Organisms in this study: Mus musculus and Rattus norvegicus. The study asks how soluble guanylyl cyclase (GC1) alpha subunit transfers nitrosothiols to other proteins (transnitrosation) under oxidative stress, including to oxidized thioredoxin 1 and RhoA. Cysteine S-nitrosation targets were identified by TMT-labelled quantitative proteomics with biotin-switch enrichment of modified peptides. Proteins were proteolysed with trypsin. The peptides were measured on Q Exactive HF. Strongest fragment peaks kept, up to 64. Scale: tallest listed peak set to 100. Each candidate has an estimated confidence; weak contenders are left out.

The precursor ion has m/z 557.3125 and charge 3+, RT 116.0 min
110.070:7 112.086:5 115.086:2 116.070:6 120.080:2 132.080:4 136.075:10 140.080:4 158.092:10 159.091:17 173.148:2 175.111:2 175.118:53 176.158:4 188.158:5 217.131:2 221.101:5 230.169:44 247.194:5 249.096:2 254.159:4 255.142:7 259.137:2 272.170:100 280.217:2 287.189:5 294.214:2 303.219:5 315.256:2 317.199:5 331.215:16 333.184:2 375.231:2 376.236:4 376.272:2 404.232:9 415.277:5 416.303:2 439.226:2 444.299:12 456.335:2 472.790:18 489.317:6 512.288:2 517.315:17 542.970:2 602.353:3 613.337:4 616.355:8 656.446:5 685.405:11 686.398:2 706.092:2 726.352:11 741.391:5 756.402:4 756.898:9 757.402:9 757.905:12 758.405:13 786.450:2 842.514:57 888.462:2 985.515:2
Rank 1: [TMT6plex]-SSLPAPFQTHISR - 0.99
PTMs: a TMT 6/10/11-plex tag on the N-terminus | Chemical formula: C72[13C]4H121N20[15N]O21 | Calculated mass: 1668.9150 Da | Precursor error: +0.4 ppm | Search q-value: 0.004 | Protein: Tudor domain-containing protein 7 (Tdrd7, Q9R1R4) | Species: Rattus norvegicus | Observed mass: 1668.916 Da
Fragment annotation:
imm H: 110.070
imm R-NH3: 112.086
imm F: 120.080
y1-NH3: 158.092
y1: 175.118
cleaved tag: 230.169
b1: 317.199
y3: 375.231
a2: 376.236
b2: 404.232
int THIS: 439.226
a3: 489.317
y4: 512.288
b3: 517.315
y5: 613.337
b5: 685.405
y6: 741.391
y7: 888.462
y8: 985.515